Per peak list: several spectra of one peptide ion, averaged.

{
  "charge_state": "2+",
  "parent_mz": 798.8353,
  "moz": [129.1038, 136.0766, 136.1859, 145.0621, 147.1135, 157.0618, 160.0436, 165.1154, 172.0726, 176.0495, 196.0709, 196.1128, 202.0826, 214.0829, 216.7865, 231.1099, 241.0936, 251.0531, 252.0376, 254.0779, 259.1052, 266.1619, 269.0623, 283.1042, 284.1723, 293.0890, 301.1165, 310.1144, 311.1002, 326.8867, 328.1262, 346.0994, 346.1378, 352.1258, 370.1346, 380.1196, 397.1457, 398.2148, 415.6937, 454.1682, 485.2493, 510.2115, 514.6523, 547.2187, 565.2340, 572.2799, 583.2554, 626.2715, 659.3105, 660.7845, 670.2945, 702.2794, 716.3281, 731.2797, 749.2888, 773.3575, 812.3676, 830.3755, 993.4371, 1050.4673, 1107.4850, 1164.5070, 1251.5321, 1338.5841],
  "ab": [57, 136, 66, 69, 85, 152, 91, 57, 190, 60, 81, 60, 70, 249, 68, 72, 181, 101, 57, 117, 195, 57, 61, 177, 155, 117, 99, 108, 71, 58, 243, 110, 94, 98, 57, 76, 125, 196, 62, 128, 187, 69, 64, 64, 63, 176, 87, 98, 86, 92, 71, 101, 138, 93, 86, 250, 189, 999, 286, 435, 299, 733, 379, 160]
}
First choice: GGGSSSGGGYGGGSSSGGHK
Assignment confidence: 99%
Could also be: n/a
Molecular formula: C61H93N23O28
Calculated mass: 1595.6560 Da
Cleavages seen: 16 of 19
Protein: Keratin, type I cytoskeletal 10 (KRT10, P13645)
Species: Homo sapiens
Fragment matches: 147.1135 = y1 | 284.1723 = y2 | 398.2148 = y4 | 485.2493 = y5 | 572.2799 = y6 | 659.3105 = y7 | 716.3281 = y8 | 773.3575 = y9 | 830.3755 = y10 | 415.6937 = y10(2+) | 993.4371 = y11 | 1050.4673 = y12 | 1107.4850 = y13 | 1164.5070 = y14 | 1251.5321 = y15 | 626.2715 = y15(2+) | 1338.5841 = y16 | 172.0726 = b3 | 259.1052 = b4 | 346.1378 = b5 | 547.2187 = b8 | 129.1038 = y1-18 | 266.1619 = y2-18 | 812.3676 = y10-18 | 660.7845 = y16-18(2+) | 241.0936 = b4-18 | 328.1262 = b5-18 | 749.2888 = b10-18 | 231.1099 = a4 | 145.0621 = internal GS | 202.0826 = internal GGS | 136.0766 = immonium Y

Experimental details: The biological material was derived from Homo sapiens. Ion dissociation was performed by HCD.